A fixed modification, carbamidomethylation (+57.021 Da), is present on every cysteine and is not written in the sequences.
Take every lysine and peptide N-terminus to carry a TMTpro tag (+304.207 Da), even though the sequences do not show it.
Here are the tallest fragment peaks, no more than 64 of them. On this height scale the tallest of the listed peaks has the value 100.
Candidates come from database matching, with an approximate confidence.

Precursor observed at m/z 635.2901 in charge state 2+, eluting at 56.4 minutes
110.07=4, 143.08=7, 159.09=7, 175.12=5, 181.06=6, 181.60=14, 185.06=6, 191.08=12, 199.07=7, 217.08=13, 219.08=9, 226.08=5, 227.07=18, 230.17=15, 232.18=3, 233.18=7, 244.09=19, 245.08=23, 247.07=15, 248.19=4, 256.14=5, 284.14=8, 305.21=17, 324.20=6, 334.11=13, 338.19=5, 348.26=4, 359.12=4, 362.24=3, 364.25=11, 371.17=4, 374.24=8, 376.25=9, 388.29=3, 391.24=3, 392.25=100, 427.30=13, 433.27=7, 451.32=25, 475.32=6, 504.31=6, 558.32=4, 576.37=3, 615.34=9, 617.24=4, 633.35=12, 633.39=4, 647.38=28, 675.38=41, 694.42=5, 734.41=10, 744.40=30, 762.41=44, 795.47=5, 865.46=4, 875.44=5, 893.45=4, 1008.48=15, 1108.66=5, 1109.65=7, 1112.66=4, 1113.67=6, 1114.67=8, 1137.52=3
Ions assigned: b(1) +S (392.25), b(3) +PW (675.38), b(4) +S (762.41), b(5) +M (893.45), b(6) +D (1008.48), b(7) +E (1137.52), y(2)-H2O (244.09), y(2)-NH3 (245.08), y(3)-H2O (359.12), b(4)-H2O (744.40), b(5)-H2O (875.44), a(1) (364.25), a(3) (647.38), a(4) (734.41), a(5) (865.46), int SM-CO (191.08), int SM (219.08), int MD (247.07), int PW-CO (256.14), int PW (284.14), int SMD (334.11), int PWS (371.17), int PWSMD (617.24), imm. W (159.09), intact tag (305.21)
Proposed peptide: SPWSMDEN [0.99]
PTMs: only the fixed ones
Matched intensity: 60%
From protein: Argininosuccinate synthase (Ass1, P16460)
Species: Mus musculus
Measured neutral mass: 1268.566 Da
Cleavage: one end was not made by the enzyme
Residues whose order the peaks leave open: P2-W3

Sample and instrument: The sample material stems from Mus musculus. Mouse liver proteins digested with trypsin, peptides labelled with TMTpro 16-plex, pooled 1:1 across channels, C18 SPE; Orbitrap Eclipse LC-MS with hrMS2, SPS-MS3 or RTS-MS3 acquisition, with or without FAIMS. Recorded for this sample: material: liver; mixed channels: liver from 8 mouse strains (129S1/SvImJ, A/J, C57BL/6J, CAST/EiJ, NOD/ShiLtJ, NZO/HlLtJ, PWK/PhJ, WSB/EiJ). Proteolysis: trypsin. Spectra from Orbitrap Eclipse, fragmentation method HCD.